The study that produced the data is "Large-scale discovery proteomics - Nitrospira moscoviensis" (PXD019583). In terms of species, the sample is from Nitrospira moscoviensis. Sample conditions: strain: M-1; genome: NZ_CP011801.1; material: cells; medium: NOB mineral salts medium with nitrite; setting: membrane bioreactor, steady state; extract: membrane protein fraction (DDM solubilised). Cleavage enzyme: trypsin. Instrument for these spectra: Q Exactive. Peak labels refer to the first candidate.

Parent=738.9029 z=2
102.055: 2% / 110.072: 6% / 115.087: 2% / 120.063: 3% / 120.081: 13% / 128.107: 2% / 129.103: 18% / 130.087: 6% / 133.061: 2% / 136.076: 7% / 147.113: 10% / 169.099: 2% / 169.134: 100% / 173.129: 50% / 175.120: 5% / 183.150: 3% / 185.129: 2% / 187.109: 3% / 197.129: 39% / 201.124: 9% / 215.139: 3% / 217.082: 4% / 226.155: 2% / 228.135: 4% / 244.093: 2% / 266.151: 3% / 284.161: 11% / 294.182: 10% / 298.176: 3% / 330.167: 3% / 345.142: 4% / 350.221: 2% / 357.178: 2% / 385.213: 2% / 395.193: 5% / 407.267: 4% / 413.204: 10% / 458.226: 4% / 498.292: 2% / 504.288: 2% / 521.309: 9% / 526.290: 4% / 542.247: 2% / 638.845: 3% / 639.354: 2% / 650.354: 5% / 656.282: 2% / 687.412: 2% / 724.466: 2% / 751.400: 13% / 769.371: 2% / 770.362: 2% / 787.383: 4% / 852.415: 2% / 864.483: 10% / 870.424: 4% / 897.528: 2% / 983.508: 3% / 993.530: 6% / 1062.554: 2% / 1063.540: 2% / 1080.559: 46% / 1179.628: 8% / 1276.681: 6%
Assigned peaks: 147.113: y(1)+, 294.182: y(2)+, 407.267: y(3)+, 521.309: y(4)+, 650.354: y(5)+, 751.400: y(6)+, 864.483: y(7)+, 993.530: y(8)+, 1080.559: y(9)+, 1179.628: y(10)+, 1276.681: y(11)+, 638.845: y(11)++, 201.124: b(2)+, 298.176: b(3)+, 129.103: y(1)-H2O+, 130.087: y(1)-NH3+, 1062.554: y(9)-H2O+, 1063.540: y(9)-NH3+, 173.129: a(2)+, 169.099: internal VS-H2O, 169.134: internal PV-CO, 187.109: internal VS, 197.129: internal PV, 215.139: internal LT, 217.082: internal SE, 228.135: internal NL, 244.093: internal EN, 266.151: internal PVS-H2O, 284.161: internal PVS, 330.167: internal SEL, 345.142: internal TEN, 357.178: internal ENL, 413.204: internal PVSE, 458.226: internal LTEN, 526.290: internal PVSEL, 102.055: imm(E), 120.081: imm(F)
Top candidate: SIPVSELTENLFK 99%
Calculated monoisotopic mass: 1475.7872 Da | Precursor mass error: +2.8 ppm | Share of listed intensity explained: 85% | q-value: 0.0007 | Organism: Nitrospira moscoviensis | Precursor neutral mass: 1475.791 Da